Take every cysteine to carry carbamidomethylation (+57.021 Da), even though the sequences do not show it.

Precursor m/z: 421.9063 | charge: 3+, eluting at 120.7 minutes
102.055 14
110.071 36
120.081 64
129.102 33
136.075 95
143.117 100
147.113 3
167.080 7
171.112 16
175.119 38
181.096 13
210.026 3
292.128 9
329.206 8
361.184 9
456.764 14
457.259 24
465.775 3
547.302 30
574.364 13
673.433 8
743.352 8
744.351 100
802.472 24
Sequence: GLYQEVGKLTR
Estimated confidence: confident, 99%
Calculated mass: 1262.6983 Da | Error: -1.0 ppm | Share of listed intensity explained: 58% | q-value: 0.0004 | Protein: Protein phosphatase CheZ (cheZ, Q88EW3) | Protein positions: 48-58 | Protein's organism: Pseudomonas putida | Measured neutral mass: 1262.697 Da
Identified fragments:
102.055 14 E immonium
110.071 36 unassigned
120.081 64 unassigned
129.102 33 unassigned
136.075 95 Y immonium
143.117 100 a2
147.113 3 unassigned
167.080 7 unassigned
171.112 16 b2
175.119 38 y1
181.096 13 unassigned
210.026 3 unassigned
292.128 9 YQ internal
329.206 8 unassigned
361.184 9 unassigned
456.764 14 y8-H2O++
457.259 24 y8-NH3++
465.775 3 y8++
547.302 30 y9++
574.364 13 y5
673.433 8 y6
743.352 8 unassigned
744.351 100 unassigned
802.472 24 y7

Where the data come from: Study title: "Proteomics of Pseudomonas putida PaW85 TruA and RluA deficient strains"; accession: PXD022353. The sample analysed here came from Pseudomonas putida KT2440. Recorded for this sample: strain: PaW85 (KT2440 isogenic); material: whole cells; genotype: wild type; medium: M9 glucose + casamino acids; time: mid-log phase. Digested with trypsin. Mass spectrometer used: LTQ Orbitrap XL.